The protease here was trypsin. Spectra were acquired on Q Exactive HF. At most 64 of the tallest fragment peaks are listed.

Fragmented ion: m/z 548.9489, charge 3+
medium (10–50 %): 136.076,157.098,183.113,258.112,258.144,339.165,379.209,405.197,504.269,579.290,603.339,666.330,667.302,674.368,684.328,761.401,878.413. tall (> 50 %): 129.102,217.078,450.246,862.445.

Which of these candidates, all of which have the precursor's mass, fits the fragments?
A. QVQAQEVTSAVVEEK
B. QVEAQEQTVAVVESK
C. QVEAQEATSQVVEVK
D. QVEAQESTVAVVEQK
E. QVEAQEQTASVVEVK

A
How many b and y ions does each candidate match? 7 for A, 0 for B, 0 for C, 0 for D and 0 for E.

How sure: 90%
Peak annotations: 862.445 -> y8; 129.102 -> y1-H2O; 504.269 -> y4; 667.302 -> b6-NH3; 258.144 -> y2-H2O; 674.368 -> y6; 761.401 -> y7; 603.339 -> y5; 339.165 -> b3-NH3; 684.328 -> b6; 405.197 -> y3